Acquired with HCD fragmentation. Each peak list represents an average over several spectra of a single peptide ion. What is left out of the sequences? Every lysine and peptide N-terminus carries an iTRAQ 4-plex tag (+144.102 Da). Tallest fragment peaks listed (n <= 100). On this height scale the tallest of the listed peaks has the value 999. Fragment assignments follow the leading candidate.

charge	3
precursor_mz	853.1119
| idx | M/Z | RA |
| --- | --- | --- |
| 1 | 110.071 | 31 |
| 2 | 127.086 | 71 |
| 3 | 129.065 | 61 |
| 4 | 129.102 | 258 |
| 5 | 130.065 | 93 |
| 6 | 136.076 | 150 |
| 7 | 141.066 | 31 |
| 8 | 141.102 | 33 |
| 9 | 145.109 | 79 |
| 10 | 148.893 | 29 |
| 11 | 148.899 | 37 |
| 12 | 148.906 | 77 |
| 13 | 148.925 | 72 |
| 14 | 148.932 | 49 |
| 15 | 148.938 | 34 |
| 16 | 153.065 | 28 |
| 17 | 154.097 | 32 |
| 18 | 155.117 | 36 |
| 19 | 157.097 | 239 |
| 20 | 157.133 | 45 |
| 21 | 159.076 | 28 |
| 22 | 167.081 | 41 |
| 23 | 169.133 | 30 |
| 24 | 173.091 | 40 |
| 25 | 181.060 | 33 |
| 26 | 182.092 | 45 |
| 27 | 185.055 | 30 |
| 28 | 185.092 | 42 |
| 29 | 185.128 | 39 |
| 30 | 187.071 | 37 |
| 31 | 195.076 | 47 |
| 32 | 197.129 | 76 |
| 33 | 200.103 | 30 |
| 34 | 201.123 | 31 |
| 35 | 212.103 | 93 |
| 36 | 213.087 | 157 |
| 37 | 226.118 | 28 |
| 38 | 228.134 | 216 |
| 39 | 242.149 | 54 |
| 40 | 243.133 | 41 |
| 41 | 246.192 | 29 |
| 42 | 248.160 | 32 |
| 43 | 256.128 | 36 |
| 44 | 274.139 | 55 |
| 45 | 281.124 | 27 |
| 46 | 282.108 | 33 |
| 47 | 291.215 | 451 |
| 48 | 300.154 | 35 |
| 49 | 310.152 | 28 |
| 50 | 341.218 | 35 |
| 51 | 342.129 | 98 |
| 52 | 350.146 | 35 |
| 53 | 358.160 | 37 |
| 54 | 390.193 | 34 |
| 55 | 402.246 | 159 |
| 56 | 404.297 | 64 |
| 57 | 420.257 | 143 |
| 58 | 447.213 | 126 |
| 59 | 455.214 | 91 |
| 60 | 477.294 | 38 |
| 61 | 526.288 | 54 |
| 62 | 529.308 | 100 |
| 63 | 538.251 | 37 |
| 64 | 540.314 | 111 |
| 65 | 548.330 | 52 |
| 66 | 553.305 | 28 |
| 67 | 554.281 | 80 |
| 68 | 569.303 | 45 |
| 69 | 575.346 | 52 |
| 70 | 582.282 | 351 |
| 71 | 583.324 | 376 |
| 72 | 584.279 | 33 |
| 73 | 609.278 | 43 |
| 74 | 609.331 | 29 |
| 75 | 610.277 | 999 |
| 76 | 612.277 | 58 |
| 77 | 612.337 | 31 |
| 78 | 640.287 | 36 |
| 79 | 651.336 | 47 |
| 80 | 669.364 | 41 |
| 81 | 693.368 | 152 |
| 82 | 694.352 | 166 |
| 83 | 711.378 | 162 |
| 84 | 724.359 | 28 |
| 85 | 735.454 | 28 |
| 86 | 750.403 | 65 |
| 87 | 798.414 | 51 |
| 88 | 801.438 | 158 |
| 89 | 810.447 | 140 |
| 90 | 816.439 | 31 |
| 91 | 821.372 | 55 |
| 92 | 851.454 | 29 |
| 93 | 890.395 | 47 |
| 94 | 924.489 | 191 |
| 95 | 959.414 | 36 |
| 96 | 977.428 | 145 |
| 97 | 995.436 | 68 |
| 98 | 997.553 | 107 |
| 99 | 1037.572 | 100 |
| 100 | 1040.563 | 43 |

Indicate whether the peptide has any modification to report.
No, none to report.

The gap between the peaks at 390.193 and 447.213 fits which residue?
They sit 57.020 apart, and that matches glycine (G) (residue mass 57.021).

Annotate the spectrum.
291.215 → y1
420.257 → y2
583.324 → y3
711.378 → y4
810.447 → y5
924.489 → y6
1037.572 → y7
390.193 → b2
447.213 → b3
610.277 → b4
821.372 → b6
995.436 → b8
402.246 → y2-H2O
693.368 → y4-H2O
694.352 → y4-NH3
890.395 → b7-H2O
977.428 → b8-H2O
582.282 → a4
159.076 → internal GE-CO
187.071 → internal GE
201.123 → internal SI
212.103 → internal PN
228.134 → internal IN
243.133 → internal EI
300.154 → internal IGE
341.218 → internal IIN
612.337 → internal PNSSII
136.076 → imm(Y)
145.109 → tag ion

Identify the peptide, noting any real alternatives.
{"NMGYPNSSIIGEIINVQYEK": "very strong"}

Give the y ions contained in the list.
y1, y2, y3, y4, y5, y6 and y7.

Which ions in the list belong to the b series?
b2, b3, b4, b6 and b8.

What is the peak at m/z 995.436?
It is b8 at m/z 995.436: the first 8 residues (NMGYPNSS), charge 1+.